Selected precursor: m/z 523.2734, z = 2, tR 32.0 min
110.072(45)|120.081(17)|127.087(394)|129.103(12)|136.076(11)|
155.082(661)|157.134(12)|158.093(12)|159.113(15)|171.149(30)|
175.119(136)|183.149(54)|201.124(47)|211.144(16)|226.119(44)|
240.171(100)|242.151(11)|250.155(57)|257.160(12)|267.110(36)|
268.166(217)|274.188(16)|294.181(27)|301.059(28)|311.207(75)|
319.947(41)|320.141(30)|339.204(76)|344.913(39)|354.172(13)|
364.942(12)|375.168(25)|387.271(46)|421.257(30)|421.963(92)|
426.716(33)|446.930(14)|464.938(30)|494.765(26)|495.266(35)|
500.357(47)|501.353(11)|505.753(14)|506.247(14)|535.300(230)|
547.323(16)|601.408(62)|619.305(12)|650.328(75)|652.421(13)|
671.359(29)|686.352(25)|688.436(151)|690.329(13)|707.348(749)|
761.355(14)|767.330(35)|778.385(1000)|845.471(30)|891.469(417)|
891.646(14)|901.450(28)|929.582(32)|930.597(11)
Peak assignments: 175.12 is y1 +R, 274.19 is y2 +V, 421.26 is y3 +F, 535.30 is y4 +N, 650.33 is y5 +D, 707.35 is y6 +G, 778.39 is y7 +A, 891.47 is y8 +L, 494.77 is y9++ +P, 155.08 is b2 +GP, 268.17 is b3 +L, 339.20 is b4 +A, 158.09 is y1-NH3, 257.16 is y2-NH3, 761.36 is y7-NH3, 250.16 is b3-H2O, 127.09 is a2, 240.17 is a3, 311.21 is a4, 183.15 is int(PL-CO), 211.14 is int(PL), 242.15 is int(LAG), 120.08 is imm. F
Candidate sequences: {"GPLAGDNFVR": 0.99}
Precursor mass error: -2.9 ppm | Matched intensity: 78% | Protein match: Oxidative stress-induced growth inhibitor 1 (OSGIN1, Q9UJX0) | Residues: 446-455 | Protein's organism: Homo sapiens | Residues whose order the peaks leave open: none

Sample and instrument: The sample was prepared from Homo sapiens. Fragmentation was done with HCD.